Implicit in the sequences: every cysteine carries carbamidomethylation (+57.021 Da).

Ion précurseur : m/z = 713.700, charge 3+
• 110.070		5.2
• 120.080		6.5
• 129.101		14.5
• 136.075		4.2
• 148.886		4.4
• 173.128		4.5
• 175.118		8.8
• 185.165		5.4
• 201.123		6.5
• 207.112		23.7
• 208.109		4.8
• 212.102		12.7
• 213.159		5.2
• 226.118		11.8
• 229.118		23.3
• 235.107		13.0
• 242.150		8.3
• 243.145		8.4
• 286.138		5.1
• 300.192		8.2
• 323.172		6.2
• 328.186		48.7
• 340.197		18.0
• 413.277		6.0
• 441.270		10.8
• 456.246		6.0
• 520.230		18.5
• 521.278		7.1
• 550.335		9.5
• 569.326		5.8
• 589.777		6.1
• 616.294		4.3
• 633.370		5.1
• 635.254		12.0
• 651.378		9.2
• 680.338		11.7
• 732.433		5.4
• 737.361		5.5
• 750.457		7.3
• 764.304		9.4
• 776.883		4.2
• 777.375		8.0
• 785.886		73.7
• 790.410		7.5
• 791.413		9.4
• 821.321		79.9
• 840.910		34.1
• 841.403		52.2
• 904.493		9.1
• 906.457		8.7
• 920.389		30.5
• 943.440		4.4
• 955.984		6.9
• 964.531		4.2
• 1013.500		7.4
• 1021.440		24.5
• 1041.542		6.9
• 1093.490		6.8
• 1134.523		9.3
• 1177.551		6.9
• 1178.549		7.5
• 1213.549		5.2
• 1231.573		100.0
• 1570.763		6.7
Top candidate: LDVIQPNKPLTVGEDNCAR (99%)
Chemical formula: C90H151N27O31S
Matched intensity: 80%
Bonds covered: 16 of 18
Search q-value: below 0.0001
Protein: WD domain, G-beta repeat-containing protein (TGME49_201710, S8F3F2)
Species: Toxoplasma gondii
Measured neutral mass: 2138.078 Da
Explained peaks:
175.12 y1
185.17 internal VI-CO
201.12 a2
212.10 internal PN
213.16 internal VI
226.12 internal QP
229.12 b2
242.15 internal IQ
243.15 internal NK
286.14 internal VGE
300.19 a3
328.19 b3
340.20 internal PNK
413.28 a4
441.27 b4
456.25 internal DVIQ
520.23 y4
550.34 internal PNKPL
569.33 b5
616.29 y11++
635.25 y5
651.38 b12-NH3++
680.34 y12++
737.36 y13++
764.30 y6
776.88 y14-H2O++
777.38 y14-NH3++
785.89 y14++
821.32 y7
840.91 y15-H2O++
841.40 y15-NH3++
906.46 y16++
920.39 y8
955.98 y17++
1013.50 y18++
1021.44 y9
1134.52 y10
1213.55 y11-H2O
1231.57 y11
1570.76 y14

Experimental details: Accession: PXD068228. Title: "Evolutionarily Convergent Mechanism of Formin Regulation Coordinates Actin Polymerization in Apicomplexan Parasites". The sample was prepared from Toxoplasma gondii ME49. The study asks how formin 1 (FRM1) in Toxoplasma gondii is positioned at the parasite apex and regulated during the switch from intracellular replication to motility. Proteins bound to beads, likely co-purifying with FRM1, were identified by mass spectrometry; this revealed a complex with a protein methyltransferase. Sample conditions: strain: ME49; extract: in-gel tryptic digest. Proteins were proteolysed with trypsin. Instrument = Orbitrap Eclipse.